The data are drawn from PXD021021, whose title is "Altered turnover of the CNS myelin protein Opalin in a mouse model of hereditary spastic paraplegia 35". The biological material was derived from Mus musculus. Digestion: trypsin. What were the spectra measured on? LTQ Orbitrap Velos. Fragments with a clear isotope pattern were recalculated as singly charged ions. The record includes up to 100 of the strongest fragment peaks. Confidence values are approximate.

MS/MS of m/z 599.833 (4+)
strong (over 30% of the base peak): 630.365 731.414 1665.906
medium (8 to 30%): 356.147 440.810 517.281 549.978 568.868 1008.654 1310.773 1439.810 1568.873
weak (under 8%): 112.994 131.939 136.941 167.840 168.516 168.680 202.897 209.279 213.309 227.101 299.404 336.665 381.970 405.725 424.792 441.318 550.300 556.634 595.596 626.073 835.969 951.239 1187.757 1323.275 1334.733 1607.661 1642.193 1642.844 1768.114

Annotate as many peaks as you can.
440.810 (y_3(2+) +FK(tmt)K(tmt)), 1008.654 (y_4 +Q), 568.868 (y_5(2+) +Q), 1310.773 (y_6 +C(pam)), 1439.810 (y_7 +E), 1568.873 (y_8 +E), 1665.906 (y_9 +P), 517.281 (b_3 +(tmt)-ADT), 630.365 (b_4 +L), 731.414 (b_5 +T), 227.101 (int. PE), 356.147 (int. PEE)

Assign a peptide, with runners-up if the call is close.
(tmt)-ADTLTPEEC(pam)QQFK(tmt)K(tmt) (confidence 99%)

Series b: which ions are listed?
b3, b4 and b5.

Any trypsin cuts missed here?
1; cleavage was missed after K13.